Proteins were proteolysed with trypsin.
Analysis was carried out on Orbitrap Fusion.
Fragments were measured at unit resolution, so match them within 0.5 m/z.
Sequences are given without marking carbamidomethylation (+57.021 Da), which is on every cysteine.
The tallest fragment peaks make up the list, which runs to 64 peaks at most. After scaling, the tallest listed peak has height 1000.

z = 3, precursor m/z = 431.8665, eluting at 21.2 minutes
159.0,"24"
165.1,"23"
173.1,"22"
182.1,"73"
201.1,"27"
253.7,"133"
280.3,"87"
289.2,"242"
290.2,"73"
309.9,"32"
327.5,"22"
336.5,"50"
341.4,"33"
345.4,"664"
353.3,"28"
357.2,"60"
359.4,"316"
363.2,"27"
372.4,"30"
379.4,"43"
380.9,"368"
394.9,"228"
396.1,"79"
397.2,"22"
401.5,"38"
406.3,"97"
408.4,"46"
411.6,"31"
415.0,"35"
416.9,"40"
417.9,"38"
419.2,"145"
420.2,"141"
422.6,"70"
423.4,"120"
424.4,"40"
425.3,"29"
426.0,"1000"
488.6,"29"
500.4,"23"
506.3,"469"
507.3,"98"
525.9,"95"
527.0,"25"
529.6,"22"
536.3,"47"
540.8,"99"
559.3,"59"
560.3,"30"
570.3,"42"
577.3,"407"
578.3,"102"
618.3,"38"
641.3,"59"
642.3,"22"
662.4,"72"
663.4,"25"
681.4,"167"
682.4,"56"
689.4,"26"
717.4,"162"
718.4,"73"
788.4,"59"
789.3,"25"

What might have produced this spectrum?
1. FAHDFVASEDR [99%]

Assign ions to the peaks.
{"parent-H2O+++": 426.0, "y4": 506.3, "y5": 577.3, "b6++": 359.4, "y5++": 289.2, "b7++": 394.9, "b6": 717.4, "y3": 419.2, "y4++": 253.7, "y5 isotope": 578.3, "y4 isotope": 507.3, "y5-H2O++": 280.3, "b6 isotope": 718.4, "b7": 788.4, "b5": 618.3, "b7 isotope": 789.3}

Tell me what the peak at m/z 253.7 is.
The peak at m/z 253.7 belongs to y4++, i.e. the last 4 residues (SEDR), charge 2+.